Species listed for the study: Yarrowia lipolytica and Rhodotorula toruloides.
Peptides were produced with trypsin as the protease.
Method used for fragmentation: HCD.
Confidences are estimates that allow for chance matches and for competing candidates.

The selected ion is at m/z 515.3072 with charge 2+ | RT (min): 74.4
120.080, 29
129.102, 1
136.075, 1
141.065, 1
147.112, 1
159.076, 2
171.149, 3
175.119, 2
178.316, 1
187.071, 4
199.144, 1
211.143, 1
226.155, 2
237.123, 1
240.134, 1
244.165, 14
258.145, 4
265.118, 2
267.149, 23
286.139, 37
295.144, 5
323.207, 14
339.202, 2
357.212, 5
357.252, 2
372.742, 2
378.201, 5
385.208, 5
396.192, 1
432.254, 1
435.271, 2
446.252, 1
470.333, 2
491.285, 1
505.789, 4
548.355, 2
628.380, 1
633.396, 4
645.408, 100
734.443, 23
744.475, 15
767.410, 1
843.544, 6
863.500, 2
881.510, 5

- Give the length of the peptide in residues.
  The peptide has 9 residues.

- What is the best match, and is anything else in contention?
    ADVVPLFIR (99%)

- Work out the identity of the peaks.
  120.080 → imm(F)
159.076 → a2
171.149 → int(VV-CO)
175.119 → y1
187.071 → b2
199.144 → int(VV)
211.143 → int(PL)
258.145 → a3
286.139 → b3
323.207 → y5^2+
357.212 → a4
372.742 → y6^2+
385.208 → b4
435.271 → y3
548.355 → y4
628.380 → y5-NH3
645.408 → y5
744.475 → y6
843.544 → y7